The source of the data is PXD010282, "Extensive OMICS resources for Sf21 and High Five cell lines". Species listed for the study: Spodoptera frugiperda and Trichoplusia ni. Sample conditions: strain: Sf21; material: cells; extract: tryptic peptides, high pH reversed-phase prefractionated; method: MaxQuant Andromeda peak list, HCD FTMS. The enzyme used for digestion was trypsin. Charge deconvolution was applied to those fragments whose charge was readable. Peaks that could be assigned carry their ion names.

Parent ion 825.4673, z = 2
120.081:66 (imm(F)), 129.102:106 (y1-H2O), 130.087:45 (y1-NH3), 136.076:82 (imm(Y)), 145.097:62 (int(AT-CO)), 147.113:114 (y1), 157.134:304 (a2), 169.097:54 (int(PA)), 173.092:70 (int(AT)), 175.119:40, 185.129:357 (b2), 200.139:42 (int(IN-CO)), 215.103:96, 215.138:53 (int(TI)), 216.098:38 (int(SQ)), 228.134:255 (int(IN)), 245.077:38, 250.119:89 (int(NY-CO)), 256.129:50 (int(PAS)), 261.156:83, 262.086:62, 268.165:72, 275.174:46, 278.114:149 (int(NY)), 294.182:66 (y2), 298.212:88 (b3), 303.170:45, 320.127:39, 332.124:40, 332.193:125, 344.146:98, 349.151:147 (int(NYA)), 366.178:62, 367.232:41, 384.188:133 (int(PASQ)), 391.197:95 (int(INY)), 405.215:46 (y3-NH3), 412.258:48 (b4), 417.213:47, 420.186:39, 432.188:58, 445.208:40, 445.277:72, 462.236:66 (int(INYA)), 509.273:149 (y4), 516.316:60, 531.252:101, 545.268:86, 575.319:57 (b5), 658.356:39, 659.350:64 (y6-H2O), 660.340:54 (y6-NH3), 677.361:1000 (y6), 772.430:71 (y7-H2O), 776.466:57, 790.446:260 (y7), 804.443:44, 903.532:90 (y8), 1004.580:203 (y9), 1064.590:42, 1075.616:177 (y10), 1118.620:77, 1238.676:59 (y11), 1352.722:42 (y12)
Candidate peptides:
1) AIINYATIIPASQFK, 99%
Modifications: none | Precursor mass error: +0.7 ppm | Explained intensity: 75% | Cleavages seen: 11 of 14 | Precursor neutral mass: 1648.920 Da | Stretches of unproven order: A1-I2, P10-A11, S12-Q13